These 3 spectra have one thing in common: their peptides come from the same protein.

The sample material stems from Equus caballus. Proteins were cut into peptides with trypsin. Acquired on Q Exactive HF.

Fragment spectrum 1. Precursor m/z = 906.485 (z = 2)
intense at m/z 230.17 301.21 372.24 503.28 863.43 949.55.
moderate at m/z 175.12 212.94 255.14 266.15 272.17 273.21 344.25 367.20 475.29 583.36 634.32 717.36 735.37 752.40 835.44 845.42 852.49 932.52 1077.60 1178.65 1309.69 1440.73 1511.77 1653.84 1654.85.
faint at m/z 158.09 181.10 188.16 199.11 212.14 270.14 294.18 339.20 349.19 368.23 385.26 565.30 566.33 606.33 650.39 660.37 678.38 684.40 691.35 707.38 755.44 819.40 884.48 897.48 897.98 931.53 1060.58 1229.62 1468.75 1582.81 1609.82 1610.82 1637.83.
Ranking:
1. (tmt)-AAMMTQPPATPTLPR [high]
What each peak is: y1-NH3 158.09, y1 175.12, int(TP-H2O) 181.10, int(TP) 199.11, intact tag 230.17, y2-NH3 255.14, int(PPA) 266.15, int(PAT) 270.14, y2 272.17, a1 273.21, b1 301.21, a2 344.25, int(PPAT) 367.20, y3-NH3 368.23, b2 372.24, y3 385.26, b3 503.28, int(PPATPT) 565.30, y5-NH3 566.33, y5 583.36, a4 606.33, b4 634.32, y6 684.40, a5 707.38, b5-H2O 717.36, b5 735.37, y7 755.44, a6 835.44, b6-H2O 845.42, y8 852.49, b6 863.43, parent-H2O 2+ 897.48, parent-NH3 2+ 897.98, y9-H2O 931.53, y9-NH3 932.52, y9 949.55, y10-NH3 1060.58, y10 1077.60, y11 1178.65, b10 1229.62, y12 1309.69, y13 1440.73, y14 1511.77

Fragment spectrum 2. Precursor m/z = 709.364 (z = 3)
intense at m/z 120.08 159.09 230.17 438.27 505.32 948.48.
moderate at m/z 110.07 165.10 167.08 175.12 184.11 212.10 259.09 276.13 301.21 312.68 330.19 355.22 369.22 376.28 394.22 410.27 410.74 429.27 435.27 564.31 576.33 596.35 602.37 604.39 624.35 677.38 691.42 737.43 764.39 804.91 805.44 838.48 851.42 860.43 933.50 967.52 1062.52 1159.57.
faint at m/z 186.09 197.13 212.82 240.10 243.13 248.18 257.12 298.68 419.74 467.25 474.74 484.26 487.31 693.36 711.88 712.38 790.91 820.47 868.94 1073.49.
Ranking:
1. (tmt)-AHWLTEPNPSAEELFR [high]
What each peak is: imm H 110.07, imm F 120.08, imm W 159.09, y1 175.12, int(PN-CO) 184.11, int(PN) 212.10, intact tag 230.17, int(EL) 243.13, int(EE) 259.09, b1 301.21, b3 2+ 312.68, b4 2+ 369.22, a2 410.27, b5-H2O 2+ 410.74, b5 2+ 419.74, y3 435.27, b2 438.27, y8 2+ 474.74, b6 2+ 484.26, y4 564.31, a3 596.35, b3 624.35, y5 693.36, b4 737.43, y6 764.39, b5-H2O 820.47, b5 838.48, y7 851.42, y8 948.48, b6 967.52, y9 1062.52, y10 1159.57

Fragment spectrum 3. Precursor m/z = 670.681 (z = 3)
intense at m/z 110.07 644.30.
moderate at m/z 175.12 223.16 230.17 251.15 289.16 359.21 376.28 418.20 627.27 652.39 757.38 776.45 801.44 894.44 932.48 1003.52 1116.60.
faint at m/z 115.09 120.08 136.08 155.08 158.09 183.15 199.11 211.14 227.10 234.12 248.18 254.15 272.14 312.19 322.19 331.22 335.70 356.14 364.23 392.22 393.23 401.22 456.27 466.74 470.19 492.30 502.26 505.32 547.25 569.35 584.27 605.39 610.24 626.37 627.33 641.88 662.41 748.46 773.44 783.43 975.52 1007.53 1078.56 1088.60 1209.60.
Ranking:
1. (tmt)-EPLTMMALHIPEENR [high]
What each peak is: imm H 110.07, y1-NH3 158.09, y1 175.12, int(PL-CO) 183.15, int(PE-CO) 199.11, int(PL) 211.14, int(LH-CO) 223.16, int(PE) 227.10, intact tag 230.17, int(LH) 251.15, y2-NH3 272.14, y2 289.16, int(PLT) 312.19, int(ALH) 322.19, a1 331.22, int(PEE) 356.14, b1 359.21, int(LHI) 364.23, y3 418.20, b2 456.27, int(PEEN) 470.19, y4 547.25, b3 569.35, y5-NH3 627.27, b9 2+ 627.33, y5 644.30, b4-H2O 652.39, y6 757.38, a5 773.44, b5-H2O 783.43, b5 801.44, y7 894.44, b6 932.48, a7 975.52, b7 1003.52, y8 1007.53, y9 1078.56, a8 1088.60, b8 1116.60, y10 1209.60

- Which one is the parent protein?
  Ryanodine receptor 1 (RYR1, A0A3Q2ID92).